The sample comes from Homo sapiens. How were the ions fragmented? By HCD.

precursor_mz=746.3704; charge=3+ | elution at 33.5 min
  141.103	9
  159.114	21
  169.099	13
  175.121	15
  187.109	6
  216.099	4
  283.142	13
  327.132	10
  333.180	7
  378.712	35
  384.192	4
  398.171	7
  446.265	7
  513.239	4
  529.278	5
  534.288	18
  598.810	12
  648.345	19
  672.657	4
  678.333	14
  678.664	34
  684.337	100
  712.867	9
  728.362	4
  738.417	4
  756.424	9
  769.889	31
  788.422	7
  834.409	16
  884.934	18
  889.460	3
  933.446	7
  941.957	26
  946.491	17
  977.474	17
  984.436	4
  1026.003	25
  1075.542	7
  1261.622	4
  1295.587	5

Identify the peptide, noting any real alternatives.
SVPANTENEVEPVDARPAADR, near certain, 99%

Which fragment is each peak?
159.114 a2 | 169.099 b2-H2O | 175.121 y1 | 187.109 b2 | 216.099 int NT | 283.142 int PAN | 378.712 y7^2+ | 384.192 int PANT | 529.278 y5 | 534.288 y10^2+ | 598.810 y11^2+ | 648.345 y12^2+ | 684.337 y19^3+ | 712.867 y13^2+ | 756.424 y7 | 769.889 y14^2+ | 834.409 y15^2+ | 884.934 y16^2+ | 933.446 y17-NH3^2+ | 941.957 y17^2+ | 977.474 y18^2+ | 1026.003 y19^2+ | 1075.542 y20^2+